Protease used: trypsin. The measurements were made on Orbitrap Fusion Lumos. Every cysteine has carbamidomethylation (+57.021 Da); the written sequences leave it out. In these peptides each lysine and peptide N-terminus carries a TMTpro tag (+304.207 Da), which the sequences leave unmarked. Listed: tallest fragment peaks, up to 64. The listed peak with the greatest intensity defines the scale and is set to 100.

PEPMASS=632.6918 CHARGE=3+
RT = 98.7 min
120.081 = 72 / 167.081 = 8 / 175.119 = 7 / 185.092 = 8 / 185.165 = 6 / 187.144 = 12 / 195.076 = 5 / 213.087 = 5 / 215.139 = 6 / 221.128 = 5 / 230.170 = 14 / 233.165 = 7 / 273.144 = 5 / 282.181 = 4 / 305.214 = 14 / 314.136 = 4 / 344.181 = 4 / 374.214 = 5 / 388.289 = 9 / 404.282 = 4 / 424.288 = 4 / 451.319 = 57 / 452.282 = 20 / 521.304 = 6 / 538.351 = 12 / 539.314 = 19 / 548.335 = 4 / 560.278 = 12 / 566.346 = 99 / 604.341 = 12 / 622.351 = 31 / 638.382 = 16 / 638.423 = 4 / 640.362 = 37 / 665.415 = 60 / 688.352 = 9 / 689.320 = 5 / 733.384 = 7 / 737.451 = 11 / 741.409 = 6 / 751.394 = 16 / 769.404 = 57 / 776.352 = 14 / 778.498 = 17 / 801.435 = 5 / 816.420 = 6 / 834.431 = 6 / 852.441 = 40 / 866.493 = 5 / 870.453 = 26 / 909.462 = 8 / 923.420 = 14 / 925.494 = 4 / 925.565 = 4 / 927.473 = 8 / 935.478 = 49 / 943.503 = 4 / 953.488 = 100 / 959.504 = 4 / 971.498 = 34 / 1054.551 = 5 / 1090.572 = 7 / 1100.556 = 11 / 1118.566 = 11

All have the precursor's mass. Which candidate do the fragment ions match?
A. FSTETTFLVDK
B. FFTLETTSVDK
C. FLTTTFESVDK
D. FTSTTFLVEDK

A: FSTETTFLVDK. Matched b and y ions by option: 12 for A, 4 for B, 4 for C and 5 for D.

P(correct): 99%
Interpreted peaks: 451.32 [y1] | 566.35 [y2] | 665.42 [y3] | 778.50 [y4] | 925.57 [y5] | 452.28 [b1] | 539.31 [b2] | 640.36 [b3] | 769.40 [b4] | 870.45 [b5] | 971.50 [b6] | 1118.57 [b7] | 548.34 [y2-H2O] | 521.30 [b2-H2O] | 622.35 [b3-H2O] | 751.39 [b4-H2O] | 852.44 [b5-H2O] | 953.49 [b6-H2O] | 1100.56 [b7-H2O] | 424.29 [a1] | 741.41 [a4] | 943.50 [a6] | 1090.57 [a7] | 120.08 [imm. F] | 305.21 [intact tag]